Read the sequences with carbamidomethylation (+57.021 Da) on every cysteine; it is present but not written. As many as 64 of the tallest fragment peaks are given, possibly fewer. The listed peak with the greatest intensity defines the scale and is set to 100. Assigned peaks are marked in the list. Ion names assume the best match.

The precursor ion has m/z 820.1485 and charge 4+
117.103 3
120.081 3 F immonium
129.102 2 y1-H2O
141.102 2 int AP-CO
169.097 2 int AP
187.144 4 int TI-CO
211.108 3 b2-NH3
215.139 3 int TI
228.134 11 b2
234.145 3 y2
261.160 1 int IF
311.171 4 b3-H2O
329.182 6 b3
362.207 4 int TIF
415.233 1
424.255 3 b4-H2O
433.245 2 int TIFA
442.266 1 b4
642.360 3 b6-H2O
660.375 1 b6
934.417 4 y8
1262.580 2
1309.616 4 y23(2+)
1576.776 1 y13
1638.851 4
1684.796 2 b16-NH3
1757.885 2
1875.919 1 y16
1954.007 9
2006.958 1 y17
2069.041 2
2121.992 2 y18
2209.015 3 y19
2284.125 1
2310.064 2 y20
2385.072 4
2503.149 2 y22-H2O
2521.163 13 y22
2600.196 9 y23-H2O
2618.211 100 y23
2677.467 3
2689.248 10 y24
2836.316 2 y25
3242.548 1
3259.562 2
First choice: VQTIFAPPNTSDMEAVWKEAKPDELMDSK (99%)
Modified residues: none | Elemental formula: C144H225N35O48S2 | Matched intensity: 86% | Bonds covered: 14 of 28 | Protein match: Vesicle-associated membrane protein-associated protein A (VAPA, Q9P0L0) | Species: Homo sapiens | Observed mass: 3276.565 Da | Specificity: one end was not made by the enzyme | Order not shown by the fragments: V1-Q2, P8-N9, E14-V16, W17-K21, P22-D27, S28-K29

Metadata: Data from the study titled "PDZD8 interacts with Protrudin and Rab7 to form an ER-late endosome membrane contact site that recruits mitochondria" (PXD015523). Derived from Homo sapiens. Experimental condition: strain: HCT116; material: cells; treatment: DSP crosslinking; extract: immunoprecipitation, on-bead tryptic digest. Protein cleavage by trypsin. Which instrument? Q Exactive Plus. Note that fragments of known charge are reported as if singly charged.